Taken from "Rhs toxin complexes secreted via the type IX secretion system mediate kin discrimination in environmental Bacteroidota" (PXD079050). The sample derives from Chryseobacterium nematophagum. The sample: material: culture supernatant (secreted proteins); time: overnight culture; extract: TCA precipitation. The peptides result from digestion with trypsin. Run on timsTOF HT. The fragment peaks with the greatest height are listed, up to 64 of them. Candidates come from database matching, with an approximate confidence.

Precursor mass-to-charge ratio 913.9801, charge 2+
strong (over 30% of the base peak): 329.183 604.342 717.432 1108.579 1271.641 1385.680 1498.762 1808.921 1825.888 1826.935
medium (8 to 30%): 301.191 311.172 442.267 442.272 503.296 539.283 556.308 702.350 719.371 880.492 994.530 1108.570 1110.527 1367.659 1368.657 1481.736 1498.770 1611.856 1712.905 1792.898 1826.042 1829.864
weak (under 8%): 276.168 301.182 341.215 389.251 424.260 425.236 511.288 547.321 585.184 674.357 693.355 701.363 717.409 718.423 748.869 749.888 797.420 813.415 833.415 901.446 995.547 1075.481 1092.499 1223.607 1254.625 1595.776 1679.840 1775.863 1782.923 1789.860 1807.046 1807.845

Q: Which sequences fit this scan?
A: NTLINYNNYITNLTR - 99%

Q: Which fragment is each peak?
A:
276.168 → y2
301.191 → a3
311.172 → b3-18
329.183 → b3
389.251 → y3
424.260 → b4-18
425.236 → b4-17
442.267 → b4
503.296 → y4
539.283 → b5-17
556.308 → b5
604.342 → y5
693.355 → y11^2+
701.363 → b6-18
702.350 → b6-17
717.432 → y6
719.371 → b6
749.888 → y12^2+
797.420 → y13-18^2+
833.415 → b7
880.492 → y7
994.530 → y8
1092.499 → b9-18
1108.579 → y9
1110.527 → b9
1223.607 → b10
1254.625 → y10-17
1271.641 → y10
1367.659 → y11-18
1368.657 → y11-17
1385.680 → y11
1481.736 → y12-17
1498.762 → y12
1611.856 → y13
1712.905 → y14
1826.935 → prec

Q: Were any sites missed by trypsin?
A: Missed cleavages: none.

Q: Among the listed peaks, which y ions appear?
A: y2, y3, y4, y5, y6, y7, y8, y9, y10, y11, y12, y13 and y14.